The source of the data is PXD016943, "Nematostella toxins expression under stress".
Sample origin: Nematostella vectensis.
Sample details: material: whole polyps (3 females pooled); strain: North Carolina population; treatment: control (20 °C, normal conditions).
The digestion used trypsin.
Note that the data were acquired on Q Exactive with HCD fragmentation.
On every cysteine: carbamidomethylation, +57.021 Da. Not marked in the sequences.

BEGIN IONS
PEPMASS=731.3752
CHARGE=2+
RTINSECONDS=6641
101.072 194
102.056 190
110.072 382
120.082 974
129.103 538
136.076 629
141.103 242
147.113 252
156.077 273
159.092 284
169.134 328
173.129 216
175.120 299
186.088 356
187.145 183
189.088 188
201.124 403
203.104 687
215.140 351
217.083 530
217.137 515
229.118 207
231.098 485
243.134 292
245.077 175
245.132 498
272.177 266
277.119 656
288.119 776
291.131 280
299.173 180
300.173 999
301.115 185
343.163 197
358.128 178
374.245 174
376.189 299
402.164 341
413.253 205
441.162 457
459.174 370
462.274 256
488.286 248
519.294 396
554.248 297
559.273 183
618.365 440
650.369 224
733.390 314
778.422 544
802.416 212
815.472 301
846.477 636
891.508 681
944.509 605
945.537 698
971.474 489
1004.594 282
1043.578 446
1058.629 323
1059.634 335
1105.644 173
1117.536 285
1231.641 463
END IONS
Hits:
1. TEGMVEDLVNNLK, probability 0.99
Modified residues: none
Chemical formula: C61H104N16O23S
Calculated monoisotopic mass: 1460.7181 Da
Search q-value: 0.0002
Source protein: Armadillo repeat-containing protein 4 (NEMVEDRAFT_v1g96973, A7RXR2)
Taxon: Nematostella vectensis
Observed mass: 1460.736 Da
Order taken from the database: T1-E2, D7-V9, N11-L12
Fragment ions:
102.056: Imm-E
129.103: y1-H2O
147.113: y1
203.104: a2
231.098: b2
288.119: b3
374.245: y3
488.286: y4
815.472: y7
944.509: y8
1043.578: y9
1231.641: y11